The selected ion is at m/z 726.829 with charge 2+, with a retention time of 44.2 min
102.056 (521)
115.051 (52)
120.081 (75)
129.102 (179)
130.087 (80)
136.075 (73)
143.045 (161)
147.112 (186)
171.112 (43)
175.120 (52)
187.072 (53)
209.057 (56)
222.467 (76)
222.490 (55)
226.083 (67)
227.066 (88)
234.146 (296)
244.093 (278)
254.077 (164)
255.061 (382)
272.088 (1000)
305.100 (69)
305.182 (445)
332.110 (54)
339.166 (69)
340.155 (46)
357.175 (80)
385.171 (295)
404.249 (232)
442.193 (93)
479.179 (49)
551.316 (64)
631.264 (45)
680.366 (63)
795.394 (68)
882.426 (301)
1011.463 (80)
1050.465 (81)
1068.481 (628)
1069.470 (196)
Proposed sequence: (+27.99)-NELGESDEFVASK 0.80
Neutral mass: 1451.643 Da
Peak labels:
102.056	imm E
115.051	a1
120.081	imm F
129.102	y1-H2O
130.087	y1-NH3
143.045	b1
147.112	y1
171.112	int LG
187.072	int GE
234.146	y2
244.093	a2
254.077	b2-H2O
255.061	b2-NH3
272.088	b2
305.182	y3
332.110	int ESD
357.175	a3
385.171	b3
404.249	y4
442.193	b4
479.179	int SDEF
551.316	y5
680.366	y6
795.394	y7
882.426	y8
1011.463	y9
1050.465	y10-H2O
1068.481	y10

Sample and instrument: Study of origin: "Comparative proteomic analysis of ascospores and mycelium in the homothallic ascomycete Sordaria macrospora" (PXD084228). The sample analysed here came from Sordaria macrospora. Conditions of this sample: genotype: wild type; medium: SWG medium. Cleavage enzyme: trypsin. The fragmentation method was HCD, and the measurements were made on Q Exactive HF.